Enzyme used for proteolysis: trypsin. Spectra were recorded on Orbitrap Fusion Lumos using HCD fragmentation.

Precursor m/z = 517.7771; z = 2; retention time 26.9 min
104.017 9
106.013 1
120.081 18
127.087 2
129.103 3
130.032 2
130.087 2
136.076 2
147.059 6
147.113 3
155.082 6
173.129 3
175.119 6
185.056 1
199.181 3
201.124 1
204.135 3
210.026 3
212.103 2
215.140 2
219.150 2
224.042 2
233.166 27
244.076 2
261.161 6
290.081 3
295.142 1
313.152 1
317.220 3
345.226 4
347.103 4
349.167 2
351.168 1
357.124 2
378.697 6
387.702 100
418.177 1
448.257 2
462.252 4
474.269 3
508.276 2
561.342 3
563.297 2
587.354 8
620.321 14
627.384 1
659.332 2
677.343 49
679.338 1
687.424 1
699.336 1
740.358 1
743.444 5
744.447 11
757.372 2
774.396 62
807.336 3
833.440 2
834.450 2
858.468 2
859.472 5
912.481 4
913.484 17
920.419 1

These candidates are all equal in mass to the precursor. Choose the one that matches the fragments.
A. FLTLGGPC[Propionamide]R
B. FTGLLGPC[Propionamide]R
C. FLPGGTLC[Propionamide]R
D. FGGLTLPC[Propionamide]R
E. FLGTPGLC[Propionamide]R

C

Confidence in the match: 90%
Interpreted peaks: 120.081 Imm-F | 127.087 PG-CO internal | 155.082 PG internal | 175.119 y1 | 212.103 PGG internal | 215.140 TL internal | 233.166 a2 | 261.161 b2 | 313.152 PGGT internal | 349.167 y2 | 378.697 y7-H2O²⁺ | 387.702 y7²⁺ | 462.252 y3 | 563.297 y4 | 620.321 y5 | 659.332 y6-H2O | 677.343 y6 | 757.372 y7-NH3 | 774.396 y7